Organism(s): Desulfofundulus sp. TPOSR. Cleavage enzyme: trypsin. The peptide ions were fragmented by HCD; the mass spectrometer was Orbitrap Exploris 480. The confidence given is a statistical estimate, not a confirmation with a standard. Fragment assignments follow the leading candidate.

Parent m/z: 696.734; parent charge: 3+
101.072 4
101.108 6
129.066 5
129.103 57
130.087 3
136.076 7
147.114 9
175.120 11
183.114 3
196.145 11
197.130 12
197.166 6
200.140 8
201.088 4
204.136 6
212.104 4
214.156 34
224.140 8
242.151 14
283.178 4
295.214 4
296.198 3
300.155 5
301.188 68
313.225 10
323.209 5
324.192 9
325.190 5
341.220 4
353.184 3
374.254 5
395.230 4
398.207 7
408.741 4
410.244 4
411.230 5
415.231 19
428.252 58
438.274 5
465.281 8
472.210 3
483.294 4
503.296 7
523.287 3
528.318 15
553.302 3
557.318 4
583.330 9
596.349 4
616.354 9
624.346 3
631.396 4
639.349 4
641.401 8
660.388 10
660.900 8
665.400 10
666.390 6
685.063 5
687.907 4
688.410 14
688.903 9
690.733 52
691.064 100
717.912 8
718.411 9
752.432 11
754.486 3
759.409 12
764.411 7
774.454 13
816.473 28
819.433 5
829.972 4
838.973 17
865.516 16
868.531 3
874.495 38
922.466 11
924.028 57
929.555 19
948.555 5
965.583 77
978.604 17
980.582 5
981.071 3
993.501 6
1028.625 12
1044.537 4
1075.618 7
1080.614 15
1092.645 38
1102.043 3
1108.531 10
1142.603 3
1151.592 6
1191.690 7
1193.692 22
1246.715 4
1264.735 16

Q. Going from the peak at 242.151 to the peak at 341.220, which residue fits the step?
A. The step is 99.069; valine (V) has residue mass 99.068 and matches it.

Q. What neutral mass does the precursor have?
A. 2087.180 Da, which is the difference m/z − 1.00728 multiplied by 3.

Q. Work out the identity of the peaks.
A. 175.120: y1; 374.254: y3; 503.296: y4; 631.396: y5; 816.473: y7; 408.741: y7(2+); 929.555: y8; 465.281: y8(2+); 1028.625: y9; 1191.690: y10; 596.349: y10(2+); 717.912: y12(2+); 774.454: y13(2+); 838.973: y14(2+); 874.495: y15(2+); 583.330: y15(3+); 924.028: y16(2+); 616.354: y16(3+); 242.151: b2; 341.220: b3; 829.972: y14-H2O(2+); 224.140: b2-H2O; 323.209: b3-H2O; 324.192: b3-NH3; 395.230: b4-NH3; 523.287: b5-H2O; 101.072: a1; 214.156: a2; 313.225: a3; 690.733: p-H2O(3+); 691.064: p-NH3(3+); 200.140: internal AK; 201.088: internal AE; 300.155: internal VAE; 101.108: Imm-K; 136.076: Imm-Y; 718.411: y12(2+)+i

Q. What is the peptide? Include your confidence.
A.
1. QIVAELDKYVIGQKEAKR - high
Probably mixed in: DGLDAYVNGDVQK, 2+, precursor 697.34. Ions: 147.114: y1; 472.210: b5; 922.466: y8; 993.501: y9; 1108.531: y10